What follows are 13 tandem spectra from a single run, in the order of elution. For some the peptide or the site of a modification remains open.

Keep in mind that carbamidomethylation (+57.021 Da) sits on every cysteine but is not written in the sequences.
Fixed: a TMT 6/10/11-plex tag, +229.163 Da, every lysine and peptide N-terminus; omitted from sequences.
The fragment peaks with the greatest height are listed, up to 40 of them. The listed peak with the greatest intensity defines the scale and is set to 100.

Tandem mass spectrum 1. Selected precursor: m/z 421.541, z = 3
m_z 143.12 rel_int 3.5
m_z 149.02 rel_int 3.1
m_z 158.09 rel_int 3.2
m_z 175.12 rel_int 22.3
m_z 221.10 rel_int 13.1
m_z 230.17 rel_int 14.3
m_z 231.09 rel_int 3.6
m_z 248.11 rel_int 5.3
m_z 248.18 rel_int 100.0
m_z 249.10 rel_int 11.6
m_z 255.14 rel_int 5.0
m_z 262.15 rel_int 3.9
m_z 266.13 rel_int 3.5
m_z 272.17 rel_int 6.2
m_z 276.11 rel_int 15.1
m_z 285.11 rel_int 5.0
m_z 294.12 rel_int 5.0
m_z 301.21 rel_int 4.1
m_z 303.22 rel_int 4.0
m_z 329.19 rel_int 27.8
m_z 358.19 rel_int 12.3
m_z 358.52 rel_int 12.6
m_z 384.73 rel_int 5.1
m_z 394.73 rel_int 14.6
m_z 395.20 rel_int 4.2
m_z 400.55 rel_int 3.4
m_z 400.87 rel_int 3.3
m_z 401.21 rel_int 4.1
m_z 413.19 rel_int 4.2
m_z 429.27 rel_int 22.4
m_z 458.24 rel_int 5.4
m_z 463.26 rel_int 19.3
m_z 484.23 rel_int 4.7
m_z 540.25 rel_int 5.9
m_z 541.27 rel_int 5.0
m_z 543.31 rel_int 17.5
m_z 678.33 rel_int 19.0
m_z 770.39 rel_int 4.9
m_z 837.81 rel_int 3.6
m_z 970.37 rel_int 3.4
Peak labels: none made
Peptide matches: unidentified

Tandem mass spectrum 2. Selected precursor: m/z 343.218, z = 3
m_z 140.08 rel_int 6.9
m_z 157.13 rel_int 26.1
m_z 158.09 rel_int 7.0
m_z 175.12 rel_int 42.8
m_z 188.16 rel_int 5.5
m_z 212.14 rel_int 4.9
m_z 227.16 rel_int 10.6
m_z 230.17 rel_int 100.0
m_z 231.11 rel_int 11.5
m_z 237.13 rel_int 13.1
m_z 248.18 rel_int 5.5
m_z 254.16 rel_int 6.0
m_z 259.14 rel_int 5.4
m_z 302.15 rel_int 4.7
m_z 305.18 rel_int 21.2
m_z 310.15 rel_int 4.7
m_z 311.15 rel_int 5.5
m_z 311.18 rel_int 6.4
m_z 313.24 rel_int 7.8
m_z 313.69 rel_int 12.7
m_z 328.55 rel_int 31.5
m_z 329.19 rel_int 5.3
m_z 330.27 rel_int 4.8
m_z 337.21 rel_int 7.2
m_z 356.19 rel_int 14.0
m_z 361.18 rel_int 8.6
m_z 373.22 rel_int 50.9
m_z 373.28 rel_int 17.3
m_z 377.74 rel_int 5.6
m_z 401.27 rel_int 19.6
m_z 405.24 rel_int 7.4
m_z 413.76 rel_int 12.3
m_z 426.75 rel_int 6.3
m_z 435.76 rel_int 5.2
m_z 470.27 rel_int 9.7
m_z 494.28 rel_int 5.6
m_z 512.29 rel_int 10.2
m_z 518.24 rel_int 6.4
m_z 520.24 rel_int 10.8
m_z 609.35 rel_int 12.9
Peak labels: none made
Peptide matches: no reliable match

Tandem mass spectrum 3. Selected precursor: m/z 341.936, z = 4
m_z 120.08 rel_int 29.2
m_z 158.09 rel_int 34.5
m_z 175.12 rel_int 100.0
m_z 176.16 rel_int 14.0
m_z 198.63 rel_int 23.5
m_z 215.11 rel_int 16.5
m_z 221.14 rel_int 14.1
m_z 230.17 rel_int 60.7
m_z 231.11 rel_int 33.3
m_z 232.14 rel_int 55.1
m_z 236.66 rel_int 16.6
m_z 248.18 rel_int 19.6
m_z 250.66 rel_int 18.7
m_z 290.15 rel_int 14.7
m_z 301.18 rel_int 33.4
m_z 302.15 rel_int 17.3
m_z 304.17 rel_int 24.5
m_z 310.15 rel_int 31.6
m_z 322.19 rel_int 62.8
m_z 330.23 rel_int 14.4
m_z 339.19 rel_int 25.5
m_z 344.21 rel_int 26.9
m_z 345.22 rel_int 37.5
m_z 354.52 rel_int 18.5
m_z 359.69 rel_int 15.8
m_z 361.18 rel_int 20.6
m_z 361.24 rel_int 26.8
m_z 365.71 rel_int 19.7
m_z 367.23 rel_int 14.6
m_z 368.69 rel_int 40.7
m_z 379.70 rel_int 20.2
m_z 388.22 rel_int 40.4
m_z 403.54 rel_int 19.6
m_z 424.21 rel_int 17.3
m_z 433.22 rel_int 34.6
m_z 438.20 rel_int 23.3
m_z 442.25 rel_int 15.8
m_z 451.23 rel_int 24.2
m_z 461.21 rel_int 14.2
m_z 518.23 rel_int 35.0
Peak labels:
mz,ion
120.08,Imm-F
158.09,y1-NH3
175.12,y1
230.17,cleaved tag
250.66,b2++
304.17,y4++
322.19,y2
344.21,b1
359.69,y5-H2O++
368.69,y5++
379.70,b4++
424.21,y6-H2O++
433.22,y3-H2O
451.23,y3
Peptide matches: {"NREEREFR": 0.95}
Molecular formula: C54[13C]4H94N19[15N]O18
Monoisotopic mass: 1363.7160 Da
Order taken from the database: none

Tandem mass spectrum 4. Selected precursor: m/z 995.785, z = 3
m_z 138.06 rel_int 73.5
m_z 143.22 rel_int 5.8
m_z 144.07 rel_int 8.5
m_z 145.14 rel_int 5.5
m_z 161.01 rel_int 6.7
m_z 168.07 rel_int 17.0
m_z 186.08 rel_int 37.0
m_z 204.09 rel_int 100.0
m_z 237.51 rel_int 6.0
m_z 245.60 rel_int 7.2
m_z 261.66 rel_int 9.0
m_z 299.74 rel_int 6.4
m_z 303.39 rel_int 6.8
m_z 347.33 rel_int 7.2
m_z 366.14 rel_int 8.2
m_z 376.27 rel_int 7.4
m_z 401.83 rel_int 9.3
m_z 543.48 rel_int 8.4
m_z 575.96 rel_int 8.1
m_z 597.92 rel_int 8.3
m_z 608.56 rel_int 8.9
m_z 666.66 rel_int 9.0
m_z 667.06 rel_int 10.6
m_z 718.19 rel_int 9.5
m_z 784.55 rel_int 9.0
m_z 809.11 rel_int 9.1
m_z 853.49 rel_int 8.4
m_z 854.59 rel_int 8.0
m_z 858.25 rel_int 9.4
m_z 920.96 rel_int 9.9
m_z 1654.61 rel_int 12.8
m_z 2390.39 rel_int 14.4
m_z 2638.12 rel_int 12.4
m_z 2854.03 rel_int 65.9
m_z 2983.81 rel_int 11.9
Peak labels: none made
Peptide matches: no reliable match

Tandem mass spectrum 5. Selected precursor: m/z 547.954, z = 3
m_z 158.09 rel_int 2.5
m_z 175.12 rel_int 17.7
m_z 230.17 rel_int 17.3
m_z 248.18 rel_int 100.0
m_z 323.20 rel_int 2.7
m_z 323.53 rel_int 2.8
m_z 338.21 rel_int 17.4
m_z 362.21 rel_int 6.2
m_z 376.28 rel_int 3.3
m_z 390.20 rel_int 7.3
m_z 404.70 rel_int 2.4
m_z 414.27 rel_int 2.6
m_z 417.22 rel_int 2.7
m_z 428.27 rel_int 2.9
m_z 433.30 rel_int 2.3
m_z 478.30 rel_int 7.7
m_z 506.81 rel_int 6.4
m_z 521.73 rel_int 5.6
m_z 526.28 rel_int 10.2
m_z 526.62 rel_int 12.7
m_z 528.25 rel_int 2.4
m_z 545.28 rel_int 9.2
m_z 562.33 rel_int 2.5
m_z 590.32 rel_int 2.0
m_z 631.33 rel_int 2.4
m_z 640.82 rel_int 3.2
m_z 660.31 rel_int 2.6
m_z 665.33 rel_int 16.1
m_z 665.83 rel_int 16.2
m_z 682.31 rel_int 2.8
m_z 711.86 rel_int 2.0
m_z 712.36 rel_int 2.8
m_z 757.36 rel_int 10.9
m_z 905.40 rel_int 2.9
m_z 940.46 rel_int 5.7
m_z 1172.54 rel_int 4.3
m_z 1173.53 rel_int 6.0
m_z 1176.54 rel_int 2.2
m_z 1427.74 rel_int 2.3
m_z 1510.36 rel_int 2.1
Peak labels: none made
Peptide matches: none found

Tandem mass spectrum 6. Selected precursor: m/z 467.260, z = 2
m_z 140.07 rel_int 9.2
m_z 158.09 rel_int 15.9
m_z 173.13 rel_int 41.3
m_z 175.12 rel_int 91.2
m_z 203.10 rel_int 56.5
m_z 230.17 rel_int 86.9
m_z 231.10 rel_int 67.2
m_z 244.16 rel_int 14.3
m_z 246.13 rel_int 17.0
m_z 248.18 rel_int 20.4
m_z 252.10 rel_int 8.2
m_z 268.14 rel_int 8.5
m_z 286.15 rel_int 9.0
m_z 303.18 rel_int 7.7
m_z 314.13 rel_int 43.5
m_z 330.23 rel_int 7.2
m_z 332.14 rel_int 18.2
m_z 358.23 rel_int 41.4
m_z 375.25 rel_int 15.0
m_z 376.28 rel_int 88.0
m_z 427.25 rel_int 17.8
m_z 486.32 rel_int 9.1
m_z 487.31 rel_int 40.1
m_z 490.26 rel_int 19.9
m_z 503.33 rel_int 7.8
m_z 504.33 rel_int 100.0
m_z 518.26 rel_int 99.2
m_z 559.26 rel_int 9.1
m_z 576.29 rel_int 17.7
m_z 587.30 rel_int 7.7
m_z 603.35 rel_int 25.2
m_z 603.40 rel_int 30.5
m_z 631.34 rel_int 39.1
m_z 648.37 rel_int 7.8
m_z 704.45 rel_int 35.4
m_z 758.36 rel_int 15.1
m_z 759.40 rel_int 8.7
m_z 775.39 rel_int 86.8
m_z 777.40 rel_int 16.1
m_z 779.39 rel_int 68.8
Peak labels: none made
Peptide matches: unassigned

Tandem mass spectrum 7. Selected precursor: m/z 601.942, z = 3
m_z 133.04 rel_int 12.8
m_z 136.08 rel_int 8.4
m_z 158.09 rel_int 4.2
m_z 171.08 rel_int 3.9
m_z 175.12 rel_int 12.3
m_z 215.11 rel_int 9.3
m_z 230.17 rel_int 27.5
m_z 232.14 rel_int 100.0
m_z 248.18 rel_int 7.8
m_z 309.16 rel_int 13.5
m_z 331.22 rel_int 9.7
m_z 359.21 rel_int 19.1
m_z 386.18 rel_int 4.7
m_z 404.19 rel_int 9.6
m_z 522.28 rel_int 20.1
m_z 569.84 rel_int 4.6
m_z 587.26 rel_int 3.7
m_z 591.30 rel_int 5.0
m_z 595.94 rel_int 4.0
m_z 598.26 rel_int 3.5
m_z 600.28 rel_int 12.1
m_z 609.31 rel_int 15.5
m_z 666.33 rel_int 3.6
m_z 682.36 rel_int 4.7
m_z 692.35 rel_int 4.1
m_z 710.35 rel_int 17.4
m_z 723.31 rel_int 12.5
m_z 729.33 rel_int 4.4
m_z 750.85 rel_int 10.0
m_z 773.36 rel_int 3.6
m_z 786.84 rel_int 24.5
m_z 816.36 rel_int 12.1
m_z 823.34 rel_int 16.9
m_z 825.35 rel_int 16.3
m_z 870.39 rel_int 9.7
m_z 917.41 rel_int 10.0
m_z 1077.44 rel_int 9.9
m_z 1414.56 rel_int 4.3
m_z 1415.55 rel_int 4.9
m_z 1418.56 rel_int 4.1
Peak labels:
mz,ion
133.04,Imm-C(cam)
136.08,Imm-Y
158.09,y1-NH3
175.12,y1
215.11,y2-NH3
230.17,cleaved tag
232.14,y2
309.16,y6++
331.22,a1
359.21,b1
386.18,y4-H2O
404.19,y4
522.28,b2
591.30,b3-H2O
595.94,prec-H2O+++
598.26,y11++
600.28,y6-NH3
609.31,b3
682.36,a4
692.35,b4-H2O
710.35,b4
723.31,y13++
729.33,b11++
786.84,b12++
816.36,y8-NH3
870.39,b5
917.41,y9-NH3
1077.44,y10-NH3
Peptide matches: {"EYSTCTSEGRGDGR": 0.99}
Molecular formula: C68[13C]4H115N22[15N]O29S
Monoisotopic mass: 1802.8056 Da
Order taken from the database: T6-E8, G9-R10

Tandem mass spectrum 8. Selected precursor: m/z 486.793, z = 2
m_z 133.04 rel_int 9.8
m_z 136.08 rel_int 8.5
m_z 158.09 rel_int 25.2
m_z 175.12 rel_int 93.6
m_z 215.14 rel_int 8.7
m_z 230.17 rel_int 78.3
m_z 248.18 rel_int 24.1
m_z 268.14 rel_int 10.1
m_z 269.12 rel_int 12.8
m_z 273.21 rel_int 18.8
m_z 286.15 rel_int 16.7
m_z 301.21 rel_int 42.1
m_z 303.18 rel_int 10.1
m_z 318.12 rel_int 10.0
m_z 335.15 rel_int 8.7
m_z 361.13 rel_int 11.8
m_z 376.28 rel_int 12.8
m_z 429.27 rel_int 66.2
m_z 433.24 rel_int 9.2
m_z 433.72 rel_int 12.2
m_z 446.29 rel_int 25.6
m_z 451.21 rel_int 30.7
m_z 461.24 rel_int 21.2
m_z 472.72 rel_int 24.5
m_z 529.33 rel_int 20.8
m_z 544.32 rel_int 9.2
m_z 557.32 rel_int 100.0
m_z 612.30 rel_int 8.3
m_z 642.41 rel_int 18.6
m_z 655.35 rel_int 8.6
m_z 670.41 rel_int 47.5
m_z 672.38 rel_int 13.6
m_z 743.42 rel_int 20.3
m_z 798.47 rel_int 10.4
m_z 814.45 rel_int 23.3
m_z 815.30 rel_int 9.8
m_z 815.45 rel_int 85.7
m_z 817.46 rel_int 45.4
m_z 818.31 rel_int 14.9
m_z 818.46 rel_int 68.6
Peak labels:
mz,ion
158.09,y1-NH3
175.12,y1
230.17,cleaved tag
273.21,a1
286.15,y3-NH3
301.21,b1
303.18,y3
429.27,b3
529.33,a4
544.32,y5
557.32,b4
642.41,a5
655.35,y7-NH3
670.41,b5
672.38,y7
798.47,b7
Peptide matches: {"AGAQLGAR": 0.60}

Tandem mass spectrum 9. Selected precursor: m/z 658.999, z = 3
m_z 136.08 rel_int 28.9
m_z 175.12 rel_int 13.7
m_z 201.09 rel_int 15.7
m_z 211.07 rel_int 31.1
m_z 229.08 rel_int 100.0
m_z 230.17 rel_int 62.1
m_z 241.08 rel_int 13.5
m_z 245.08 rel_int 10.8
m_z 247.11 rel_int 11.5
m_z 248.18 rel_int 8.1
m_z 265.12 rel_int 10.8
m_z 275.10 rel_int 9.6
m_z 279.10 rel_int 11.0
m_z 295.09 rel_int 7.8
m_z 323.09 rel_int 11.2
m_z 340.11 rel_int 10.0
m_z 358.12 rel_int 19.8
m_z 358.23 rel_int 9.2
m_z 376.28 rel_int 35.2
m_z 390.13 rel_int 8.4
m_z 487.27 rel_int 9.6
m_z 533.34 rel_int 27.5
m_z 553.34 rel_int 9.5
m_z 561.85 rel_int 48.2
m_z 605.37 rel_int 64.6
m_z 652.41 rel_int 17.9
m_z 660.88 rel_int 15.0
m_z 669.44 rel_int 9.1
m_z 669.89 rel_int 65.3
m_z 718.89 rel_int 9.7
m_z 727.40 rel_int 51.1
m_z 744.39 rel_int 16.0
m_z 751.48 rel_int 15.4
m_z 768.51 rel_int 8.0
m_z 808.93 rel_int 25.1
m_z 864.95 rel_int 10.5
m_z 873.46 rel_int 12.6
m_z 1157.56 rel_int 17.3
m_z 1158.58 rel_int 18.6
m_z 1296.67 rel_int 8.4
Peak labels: none made
Peptide matches: no peptide assigned

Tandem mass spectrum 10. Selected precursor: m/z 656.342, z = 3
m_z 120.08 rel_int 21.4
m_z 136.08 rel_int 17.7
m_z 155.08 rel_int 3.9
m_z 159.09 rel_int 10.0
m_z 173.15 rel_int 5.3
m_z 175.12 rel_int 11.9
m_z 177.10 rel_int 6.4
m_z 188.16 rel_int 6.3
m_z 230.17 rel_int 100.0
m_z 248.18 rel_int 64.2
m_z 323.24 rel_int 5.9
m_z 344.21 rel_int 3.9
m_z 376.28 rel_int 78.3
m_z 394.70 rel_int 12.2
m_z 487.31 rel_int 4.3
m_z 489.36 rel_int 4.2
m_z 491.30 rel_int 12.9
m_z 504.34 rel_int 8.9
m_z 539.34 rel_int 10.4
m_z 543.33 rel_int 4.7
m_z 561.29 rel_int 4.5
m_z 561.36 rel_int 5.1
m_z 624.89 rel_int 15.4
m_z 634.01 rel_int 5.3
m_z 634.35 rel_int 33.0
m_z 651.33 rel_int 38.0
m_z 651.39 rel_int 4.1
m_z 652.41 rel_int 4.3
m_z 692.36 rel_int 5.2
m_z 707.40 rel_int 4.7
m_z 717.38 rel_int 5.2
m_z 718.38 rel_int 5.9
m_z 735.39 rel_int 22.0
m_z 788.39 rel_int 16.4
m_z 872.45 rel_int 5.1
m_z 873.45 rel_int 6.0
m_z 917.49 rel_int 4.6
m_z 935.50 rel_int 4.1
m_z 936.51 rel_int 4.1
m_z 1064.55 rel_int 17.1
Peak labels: none made
Peptide matches: no confident match

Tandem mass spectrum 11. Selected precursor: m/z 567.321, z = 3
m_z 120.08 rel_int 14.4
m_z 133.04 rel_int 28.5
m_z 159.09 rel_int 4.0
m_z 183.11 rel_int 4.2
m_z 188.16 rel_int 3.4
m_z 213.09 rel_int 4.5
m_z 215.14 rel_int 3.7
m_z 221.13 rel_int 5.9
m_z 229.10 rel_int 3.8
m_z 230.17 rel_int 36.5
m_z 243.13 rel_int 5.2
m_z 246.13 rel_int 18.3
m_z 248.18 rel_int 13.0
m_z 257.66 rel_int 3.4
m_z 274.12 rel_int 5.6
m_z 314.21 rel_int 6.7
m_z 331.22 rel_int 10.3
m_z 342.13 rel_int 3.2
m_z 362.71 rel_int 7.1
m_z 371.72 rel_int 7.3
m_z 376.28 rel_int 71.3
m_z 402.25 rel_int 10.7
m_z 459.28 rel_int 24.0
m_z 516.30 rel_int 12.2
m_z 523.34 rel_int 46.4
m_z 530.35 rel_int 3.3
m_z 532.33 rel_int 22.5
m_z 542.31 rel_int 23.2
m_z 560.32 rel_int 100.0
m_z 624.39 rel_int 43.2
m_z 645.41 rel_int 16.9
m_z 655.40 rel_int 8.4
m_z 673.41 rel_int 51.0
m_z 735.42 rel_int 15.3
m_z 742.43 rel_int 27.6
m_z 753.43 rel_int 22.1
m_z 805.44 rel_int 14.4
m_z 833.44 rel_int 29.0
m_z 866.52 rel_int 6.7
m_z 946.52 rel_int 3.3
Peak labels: none made
Peptide matches: no peptide assigned

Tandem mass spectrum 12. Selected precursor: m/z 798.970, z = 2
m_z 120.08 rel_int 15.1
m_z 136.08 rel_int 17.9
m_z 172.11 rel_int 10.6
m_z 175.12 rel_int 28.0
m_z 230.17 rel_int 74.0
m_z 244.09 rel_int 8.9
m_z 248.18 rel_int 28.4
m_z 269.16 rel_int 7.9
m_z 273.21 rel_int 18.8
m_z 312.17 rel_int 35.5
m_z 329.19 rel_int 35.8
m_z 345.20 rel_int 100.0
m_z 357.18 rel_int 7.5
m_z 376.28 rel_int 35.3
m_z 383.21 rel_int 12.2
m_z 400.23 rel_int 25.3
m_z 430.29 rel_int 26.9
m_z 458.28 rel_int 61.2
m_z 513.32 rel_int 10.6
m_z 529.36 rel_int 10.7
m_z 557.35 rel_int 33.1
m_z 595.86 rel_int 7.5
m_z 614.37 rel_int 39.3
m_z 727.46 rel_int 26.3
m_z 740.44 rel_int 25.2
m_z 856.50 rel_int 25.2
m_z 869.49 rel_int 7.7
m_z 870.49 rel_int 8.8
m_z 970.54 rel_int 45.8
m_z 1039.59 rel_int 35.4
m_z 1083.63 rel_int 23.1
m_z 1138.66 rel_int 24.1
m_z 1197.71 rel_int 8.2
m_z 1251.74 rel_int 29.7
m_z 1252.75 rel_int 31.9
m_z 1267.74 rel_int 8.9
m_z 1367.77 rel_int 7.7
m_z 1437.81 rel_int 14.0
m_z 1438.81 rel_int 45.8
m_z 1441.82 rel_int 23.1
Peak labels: none made
Peptide matches: unknown
Some peaks fit a peptide that may have been co-isolated: DLVGIENLIAPGR (2+, m/z 798.47): y1 175.12, y3 329.19, y4 400.23, b2 458.28, y5 513.32, b3 557.35, b4 614.37, b5 727.46, y7 740.44, b6 856.50, y8 869.49, b7 970.54, y10 1039.59, b8 1083.63, y11 1138.66, y12 1251.74, b10 1267.74

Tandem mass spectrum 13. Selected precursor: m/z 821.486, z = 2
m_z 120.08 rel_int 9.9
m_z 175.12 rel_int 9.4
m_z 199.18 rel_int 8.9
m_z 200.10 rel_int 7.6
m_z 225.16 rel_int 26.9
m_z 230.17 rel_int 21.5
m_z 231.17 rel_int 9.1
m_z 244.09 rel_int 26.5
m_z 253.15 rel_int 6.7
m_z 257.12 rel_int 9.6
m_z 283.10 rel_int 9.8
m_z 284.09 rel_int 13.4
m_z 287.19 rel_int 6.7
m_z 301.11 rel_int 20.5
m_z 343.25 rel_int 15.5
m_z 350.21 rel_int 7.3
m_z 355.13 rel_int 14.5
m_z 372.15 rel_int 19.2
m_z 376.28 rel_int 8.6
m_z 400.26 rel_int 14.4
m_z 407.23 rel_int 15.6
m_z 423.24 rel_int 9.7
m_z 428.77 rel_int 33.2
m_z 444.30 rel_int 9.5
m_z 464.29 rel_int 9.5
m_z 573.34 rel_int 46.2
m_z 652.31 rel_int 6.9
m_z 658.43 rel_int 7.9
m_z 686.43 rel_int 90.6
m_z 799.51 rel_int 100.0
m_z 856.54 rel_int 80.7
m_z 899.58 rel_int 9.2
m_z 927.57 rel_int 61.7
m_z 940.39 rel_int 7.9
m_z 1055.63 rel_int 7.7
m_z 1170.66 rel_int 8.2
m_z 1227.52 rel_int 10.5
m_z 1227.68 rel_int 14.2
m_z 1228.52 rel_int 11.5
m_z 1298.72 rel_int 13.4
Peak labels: none made
Peptide matches: unidentified

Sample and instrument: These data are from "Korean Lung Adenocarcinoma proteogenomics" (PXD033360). The sample was obtained from Homo sapiens. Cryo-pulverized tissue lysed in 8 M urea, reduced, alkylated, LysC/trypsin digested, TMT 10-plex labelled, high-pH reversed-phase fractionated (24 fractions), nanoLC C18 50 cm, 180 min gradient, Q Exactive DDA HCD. Experimental condition: material: lung tissue; clinical group: never-smoker lung adenocarcinoma without EGFR or ALK alteration; extract: tryptic peptides, high-pH reversed-phase fraction, global proteome; fraction: 7. Peptides were generated by digestion with trypsin. Mass spectrometer Q Exactive, fragmentation HCD.